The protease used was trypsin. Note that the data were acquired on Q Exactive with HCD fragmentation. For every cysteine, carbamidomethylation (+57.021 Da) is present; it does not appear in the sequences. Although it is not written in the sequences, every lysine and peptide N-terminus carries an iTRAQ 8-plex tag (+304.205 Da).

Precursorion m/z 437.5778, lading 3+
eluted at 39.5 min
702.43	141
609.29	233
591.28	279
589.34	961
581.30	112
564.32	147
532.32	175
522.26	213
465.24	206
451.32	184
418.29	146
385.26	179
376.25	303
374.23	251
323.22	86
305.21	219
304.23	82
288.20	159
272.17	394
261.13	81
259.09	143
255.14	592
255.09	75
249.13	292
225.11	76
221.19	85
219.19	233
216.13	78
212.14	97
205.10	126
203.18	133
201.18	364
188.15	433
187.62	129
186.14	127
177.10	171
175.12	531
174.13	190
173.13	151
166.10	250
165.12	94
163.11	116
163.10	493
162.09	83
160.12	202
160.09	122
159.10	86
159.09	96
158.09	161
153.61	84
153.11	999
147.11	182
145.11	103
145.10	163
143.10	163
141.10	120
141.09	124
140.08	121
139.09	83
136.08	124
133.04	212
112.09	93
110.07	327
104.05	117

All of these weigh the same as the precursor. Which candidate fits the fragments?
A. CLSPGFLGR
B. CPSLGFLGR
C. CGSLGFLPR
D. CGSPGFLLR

Answer: C
Ion types: b and y; matched: 2 for A, 2 for B, 9 for C and 6 for D.

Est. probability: 0.99
Peak identities: 175.12 (y(1)) | 272.17 (y(2)) | 385.26 (y(3)) | 532.32 (y(4)) | 589.34 (y(5)) | 702.43 (y(6)) | 465.24 (b(1)) | 522.26 (b(2)) | 609.29 (b(3)) | 158.09 (y(1)-NH3) | 255.14 (y(2)-NH3) | 591.28 (b(3)-H2O) | 581.30 (a(3)) | 112.09 (R-NH3 immonium) | 133.04 (C(cam) immonium) | 305.21 (whole tag)